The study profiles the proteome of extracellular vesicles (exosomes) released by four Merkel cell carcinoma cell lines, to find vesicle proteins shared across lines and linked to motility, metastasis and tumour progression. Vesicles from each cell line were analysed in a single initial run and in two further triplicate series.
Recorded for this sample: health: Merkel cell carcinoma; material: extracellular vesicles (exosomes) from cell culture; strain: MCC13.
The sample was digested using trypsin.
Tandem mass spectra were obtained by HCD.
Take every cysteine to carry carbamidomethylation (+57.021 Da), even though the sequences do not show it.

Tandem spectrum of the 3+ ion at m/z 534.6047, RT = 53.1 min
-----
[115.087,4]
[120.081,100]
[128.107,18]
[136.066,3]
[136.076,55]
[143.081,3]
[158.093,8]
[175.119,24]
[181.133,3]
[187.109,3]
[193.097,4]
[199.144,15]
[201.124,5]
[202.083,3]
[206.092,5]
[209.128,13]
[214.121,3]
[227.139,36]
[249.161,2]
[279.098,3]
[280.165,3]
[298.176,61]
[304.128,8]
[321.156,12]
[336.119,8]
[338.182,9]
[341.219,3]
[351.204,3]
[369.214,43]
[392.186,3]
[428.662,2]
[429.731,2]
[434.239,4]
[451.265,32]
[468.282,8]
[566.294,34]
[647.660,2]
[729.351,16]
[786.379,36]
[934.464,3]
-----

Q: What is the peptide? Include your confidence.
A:
#1 [Acetyl]-LAAAVSNFGYDLYR - 99%

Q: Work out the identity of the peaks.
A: 120.081 = immonium F, 298.176 = b3+, 136.076 = immonium Y, 369.214 = b4+, 786.379 = y6+, 227.139 = b2+, 566.294 = y4+, 451.265 = y3+, 175.119 = y1+, 128.107 = a1+, 729.351 = y5+, 199.144 = a2+, 209.128 = b2-H2O+, 321.156 = y2-NH3+, 338.182 = y2+, 468.282 = b5+, 158.093 = y1-NH3+, 336.119 = internal-GYD, 434.239 = y3-NH3+, 115.087 = internal-AA-CO, 279.098 = internal-YD, 143.081 = internal-AA, 341.219 = a4+, 280.165 = b3-H2O+, 351.204 = b4-H2O+, 187.109 = internal-VS, 202.083 = internal-SN, 214.121 = internal-AAA